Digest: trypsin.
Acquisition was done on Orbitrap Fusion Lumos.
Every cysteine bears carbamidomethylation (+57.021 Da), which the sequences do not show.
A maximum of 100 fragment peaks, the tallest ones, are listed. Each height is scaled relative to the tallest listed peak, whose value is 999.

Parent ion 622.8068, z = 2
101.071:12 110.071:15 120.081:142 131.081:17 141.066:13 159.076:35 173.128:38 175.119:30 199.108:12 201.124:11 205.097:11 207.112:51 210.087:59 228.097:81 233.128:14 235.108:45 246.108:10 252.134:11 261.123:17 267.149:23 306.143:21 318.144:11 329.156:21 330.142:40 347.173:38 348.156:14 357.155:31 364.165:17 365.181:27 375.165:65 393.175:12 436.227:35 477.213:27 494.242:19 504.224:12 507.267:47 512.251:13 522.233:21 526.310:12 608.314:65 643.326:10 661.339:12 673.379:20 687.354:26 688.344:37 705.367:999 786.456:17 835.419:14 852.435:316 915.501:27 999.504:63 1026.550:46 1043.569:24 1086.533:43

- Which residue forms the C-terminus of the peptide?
  Arginine, R.

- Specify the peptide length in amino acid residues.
  It has 12 residues.

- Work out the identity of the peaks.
  imm(F) = 120.081, a2 = 131.081, b2-H2O = 141.066, b2 = 159.076, y1 = 175.119, internal PT = 199.108, internal GF = 205.097, internal SF-CO = 207.112, b3-H2O = 228.097, internal SF = 235.108, b3 = 246.108, a4 = 365.181, b4-H2O = 375.165, b4 = 393.175, y4 = 436.227, y5 = 507.267, b5-H2O = 522.233, y6 = 608.314, y7-H2O = 687.354, y7-NH3 = 688.344, y7 = 705.367, y8 = 852.435, y9 = 999.504, y10 = 1086.533

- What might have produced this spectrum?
  GTSFFPTAGGFR
Confidence: 99%

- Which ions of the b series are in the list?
  b2, b3 and b4.

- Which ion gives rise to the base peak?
  Ion y7 is the peak at m/z 705.367: the last 7 residues (PTAGGFR), charge 1+.